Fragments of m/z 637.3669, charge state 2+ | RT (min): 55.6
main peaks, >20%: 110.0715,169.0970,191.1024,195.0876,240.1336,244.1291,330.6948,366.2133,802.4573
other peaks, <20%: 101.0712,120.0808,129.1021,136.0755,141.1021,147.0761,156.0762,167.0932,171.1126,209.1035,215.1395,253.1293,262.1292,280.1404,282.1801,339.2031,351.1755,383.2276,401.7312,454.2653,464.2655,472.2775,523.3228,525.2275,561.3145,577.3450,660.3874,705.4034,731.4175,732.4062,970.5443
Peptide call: HAAPALVAAPALTA (confidence 99%)
PTMs: none; Backbone bonds with an ion: 8 of 13; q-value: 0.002; From protein: Cuticle protein 16.5 (HERILL_LOCUS4015, A0A7R8YSQ4); Location: 92-105
Annotation:
* 110.0715 = H immonium
* 141.1021 = AP-CO internal
* 169.0970 = AP internal
* 171.1126 = VA internal
* 191.1024 = y2
* 209.1035 = b2
* 215.1395 = LT internal
* 240.1336 = AAP internal
* 262.1292 = b3-H2O
* 280.1404 = b3
* 282.1801 = PAL internal
* 330.6948 = b7²⁺
* 339.2031 = VAAP internal
* 366.2133 = b8²⁺
* 383.2276 = PALT internal
* 401.7312 = b9²⁺
* 454.2653 = y5-H2O
* 472.2775 = y5
* 523.3228 = PALVAA internal
* 561.3145 = b6
* 660.3874 = b7
* 731.4175 = b8
* 802.4573 = b9
* 970.5443 = b11

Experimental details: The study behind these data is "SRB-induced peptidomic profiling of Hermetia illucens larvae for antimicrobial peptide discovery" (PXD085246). The biological material was derived from Hermetia illucens. Recorded for this sample: material: whole larvae; time: fifth-instar larvae, 24 h after challenge; treatment: untreated control; extract: 8 M urea lysate, ultrafiltration filtrate (peptides). Enzyme: none (no digestion step). Tandem mass spectra were obtained on Q Exactive HF-X by means of HCD fragmentation.